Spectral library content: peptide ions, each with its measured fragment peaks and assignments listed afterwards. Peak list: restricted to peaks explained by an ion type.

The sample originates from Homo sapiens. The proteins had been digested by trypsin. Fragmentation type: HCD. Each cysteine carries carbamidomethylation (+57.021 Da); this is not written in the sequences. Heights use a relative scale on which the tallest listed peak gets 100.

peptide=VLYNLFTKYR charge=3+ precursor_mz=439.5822
"120.081","16" [F immonium] | "136.075","100" [Y immonium] | "158.092","1" [y1-NH3] | "175.118","21" [y1] | "185.164","88" [a2] | "200.138","18" [internal-NL-CO]
"213.159","12" [b2] | "228.133","5" [internal-NL] | "230.149","4" [internal-TK] | "233.164","6" [internal-LF-CO] | "249.159","26" [internal-LY-CO] | "250.118","5" [internal-YN-CO]
"261.158","2" [internal-LF] | "275.159","1" [y4-H2O++] | "277.154","8" [internal-LY] | "278.112","75" [internal-YN] | "284.165","1" [y4++] | "321.155","3" [y2-NH3]
"338.181","19" [y2] | "357.699","6" [y5++] | "375.202","5" [internal-NLF] | "391.196","19" [internal-LYN] | "405.236","3" [y6-H2O++] | "414.241","9" [y6++]
"449.250","3" [y3-NH3] | "462.749","5" [y7-NH3++] | "466.275","16" [y3] | "471.264","11" [y7++] | "540.278","1" [internal-FTKY] | "544.280","4" [y8-NH3++]
"549.312","1" [y4-H2O] | "550.296","5" [y4-NH3] | "552.794","14" [y8++] | "567.323","62" [y4] | "609.340","4" [y9++] | "696.379","6" [y5-H2O]
"697.371","7" [y5-NH3] | "714.390","91" [y5] | "810.446","3" [y6-NH3] | "827.475","47" [y6] | "924.491","11" [y7-NH3] | "941.518","34" [y7]
"1104.590","1" [y8]
ID confidence: very high

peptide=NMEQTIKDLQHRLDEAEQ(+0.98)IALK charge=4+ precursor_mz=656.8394
"129.102","100" [y1-H2O] | "130.086","55" [y1-NH3] | "147.112","99" [y1] | "218.095","87" [a2] | "229.063","18" [b2-NH3] | "242.185","21" [y2-H2O]
"246.090","32" [b2] | "260.196","77" [y2] | "331.232","64" [y3] | "341.145","20" [internal-EQT-H2O] | "359.154","14" [internal-EQT] | "375.131","21" [b3]
"444.315","37" [y4] | "573.356","23" [y5] | "636.676","16" [y16+++] | "643.850","17" [y11++] | "674.373","11" [y17+++] | "702.397","16" [y6]
"708.053","17" [y18+++] | "712.379","35" [y12++] | "750.739","16" [y19+++] | "767.899","10" [y13-NH3++] | "776.406","14" [y13++] | "776.910","26" [y13++ 13C]
"793.751","43" [y20+++] | "832.949","26" [y14++] | "837.437","11" [y21+++] | "837.769","19" [y21+++ 13C] | "861.935","11" [b14++] | "881.460","11" [y15-H2O++]
"881.949","21" [y15-NH3++] | "890.463","42" [y15++] | "902.480","15" [y8] | "954.509","62" [y16++] | "1011.051","24" [y17++] | "1061.577","29" [y18++]
ID confidence: very high